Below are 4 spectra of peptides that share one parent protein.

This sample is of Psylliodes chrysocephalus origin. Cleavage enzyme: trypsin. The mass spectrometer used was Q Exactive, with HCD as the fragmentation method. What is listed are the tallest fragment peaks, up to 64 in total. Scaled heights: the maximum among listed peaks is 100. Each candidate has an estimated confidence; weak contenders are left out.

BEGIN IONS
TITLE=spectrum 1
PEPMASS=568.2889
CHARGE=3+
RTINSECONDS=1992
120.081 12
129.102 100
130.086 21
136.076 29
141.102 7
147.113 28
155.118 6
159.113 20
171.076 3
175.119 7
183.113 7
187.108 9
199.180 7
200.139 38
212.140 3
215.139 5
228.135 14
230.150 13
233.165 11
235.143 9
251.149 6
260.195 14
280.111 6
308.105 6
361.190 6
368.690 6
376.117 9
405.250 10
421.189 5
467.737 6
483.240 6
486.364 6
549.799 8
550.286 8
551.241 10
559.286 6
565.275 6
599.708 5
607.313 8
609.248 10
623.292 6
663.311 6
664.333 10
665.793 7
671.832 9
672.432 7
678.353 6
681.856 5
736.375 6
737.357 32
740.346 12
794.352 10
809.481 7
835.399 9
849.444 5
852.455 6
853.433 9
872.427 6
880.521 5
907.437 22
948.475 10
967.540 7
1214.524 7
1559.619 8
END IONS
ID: TKMEDMSAHADLLLK
ID confidence: very high, 99%
Ion assignments: [(129.102, "y1-H2O"), (737.357, "y13++"), (147.113, "y1"), (130.086, "y1-NH3"), (260.195, "y2"), (230.150, "b2"), (609.248, "b11++"), (405.250, "y7++"), (376.117, "int. MED"), (671.832, "y12++"), (549.799, "y10++"), (607.313, "y11++"), (665.793, "b12++"), (967.540, "y9"), (809.481, "y7"), (672.432, "y6"), (486.364, "y4"), (663.311, "y12-NH3++"), (361.190, "b3"), (880.521, "y8"), (212.140, "b2-H2O")]

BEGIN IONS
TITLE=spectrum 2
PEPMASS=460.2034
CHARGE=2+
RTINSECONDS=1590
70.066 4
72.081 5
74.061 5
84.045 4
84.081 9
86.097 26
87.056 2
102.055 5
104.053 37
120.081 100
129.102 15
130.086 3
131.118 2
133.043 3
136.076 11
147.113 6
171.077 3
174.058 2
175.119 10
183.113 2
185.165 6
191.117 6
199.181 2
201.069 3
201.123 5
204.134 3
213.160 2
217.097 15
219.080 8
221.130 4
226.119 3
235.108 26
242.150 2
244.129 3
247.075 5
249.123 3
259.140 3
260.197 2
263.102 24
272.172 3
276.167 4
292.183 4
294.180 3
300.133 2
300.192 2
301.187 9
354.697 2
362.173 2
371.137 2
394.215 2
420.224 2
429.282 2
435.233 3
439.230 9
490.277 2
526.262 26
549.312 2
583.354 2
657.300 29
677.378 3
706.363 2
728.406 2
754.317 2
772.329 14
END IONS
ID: FDMSYTR
ID confidence: very high, 99%
Ion assignments: [(120.081, "immonium F"), (104.053, "immonium M"), (657.300, "y5"), (526.262, "y4"), (235.108, "a2"), (263.102, "b2"), (772.329, "y6"), (136.076, "immonium Y"), (175.119, "y1"), (439.230, "y3"), (219.080, "int. MS"), (247.075, "int. DM"), (74.061, "immonium T"), (276.167, "y2"), (259.140, "y2-NH3"), (201.069, "int. MS-H2O"), (754.317, "y6-H2O")]

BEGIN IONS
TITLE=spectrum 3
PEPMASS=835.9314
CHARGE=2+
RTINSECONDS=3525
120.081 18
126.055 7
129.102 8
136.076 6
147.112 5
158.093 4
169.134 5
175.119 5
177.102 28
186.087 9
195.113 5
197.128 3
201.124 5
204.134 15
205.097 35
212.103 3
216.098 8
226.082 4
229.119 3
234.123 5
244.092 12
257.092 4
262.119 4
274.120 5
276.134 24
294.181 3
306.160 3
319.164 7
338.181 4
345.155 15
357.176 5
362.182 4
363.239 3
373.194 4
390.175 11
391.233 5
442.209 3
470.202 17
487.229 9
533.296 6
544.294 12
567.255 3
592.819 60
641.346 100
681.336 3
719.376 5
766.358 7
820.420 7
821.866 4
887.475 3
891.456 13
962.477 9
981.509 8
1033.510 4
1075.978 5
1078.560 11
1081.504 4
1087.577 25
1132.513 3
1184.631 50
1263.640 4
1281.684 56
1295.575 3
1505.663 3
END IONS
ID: GFANPPPVATWTLDGK
ID confidence: very high, 99%
Ion assignments: [(641.346, "y12++"), (592.819, "y11++"), (1281.684, "y12"), (1184.631, "y11"), (205.097, "b2"), (177.102, "a2"), (1087.577, "y10"), (276.134, "b3"), (120.081, "immonium F"), (470.202, "b5-NH3"), (204.134, "y2"), (891.456, "y8"), (544.294, "y10++"), (390.175, "b4"), (487.229, "b5"), (186.087, "int. AN"), (129.102, "y1-H2O"), (820.420, "y7"), (319.164, "y3"), (533.296, "y5"), (169.134, "int. PV-CO"), (719.376, "y6"), (195.113, "int. PP"), (391.233, "int. PPPV"), (201.124, "int. LD-CO"), (147.112, "y1"), (362.182, "a4"), (158.093, "int. AN-CO"), (681.336, "b7"), (229.119, "int. LD"), (212.103, "int. NP"), (294.181, "int. PPV"), (197.128, "int. PV"), (567.255, "b6-NH3")]

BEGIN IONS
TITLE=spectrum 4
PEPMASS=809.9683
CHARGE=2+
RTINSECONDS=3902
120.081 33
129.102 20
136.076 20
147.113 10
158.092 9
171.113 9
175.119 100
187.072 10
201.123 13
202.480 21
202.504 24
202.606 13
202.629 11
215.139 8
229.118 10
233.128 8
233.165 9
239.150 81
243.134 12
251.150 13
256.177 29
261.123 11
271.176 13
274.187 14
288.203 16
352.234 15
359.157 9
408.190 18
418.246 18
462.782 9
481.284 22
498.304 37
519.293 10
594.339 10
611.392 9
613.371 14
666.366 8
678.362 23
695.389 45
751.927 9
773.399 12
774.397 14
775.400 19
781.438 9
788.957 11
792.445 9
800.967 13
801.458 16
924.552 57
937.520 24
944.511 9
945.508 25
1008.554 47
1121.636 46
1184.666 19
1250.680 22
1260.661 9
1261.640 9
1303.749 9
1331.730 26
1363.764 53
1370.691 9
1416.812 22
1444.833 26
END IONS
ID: VRLEIAEIPYFIR
ID confidence: very high, 99%
Ion assignments: [(175.119, "y1"), (239.150, "b2-NH3"), (924.552, "b8"), (1363.764, "y11"), (1008.554, "y8"), (1121.636, "y9"), (695.389, "y5"), (498.304, "b4"), (120.081, "immonium F"), (256.177, "b2"), (1331.730, "b11"), (1444.833, "b12"), (937.520, "y7"), (678.362, "y5-NH3"), (1250.680, "y10"), (136.076, "immonium Y"), (1184.666, "b10"), (408.190, "int. PYF"), (418.246, "y3-NH3"), (288.203, "y2"), (801.458, "prec-NH3++"), (352.234, "b3-NH3"), (800.967, "prec-H2O++"), (271.176, "y2-NH3"), (243.134, "int. LE"), (261.123, "int. PY"), (751.927, "y12-NH3++"), (158.092, "y1-NH3"), (611.392, "b5"), (462.782, "b8++"), (1303.749, "a11"), (666.366, "b11++"), (215.139, "int. LE-CO"), (233.128, "int. PY-CO")]

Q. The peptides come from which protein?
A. Obscurin (PSYICH_LOCUS8494, A0A9P0GFX6).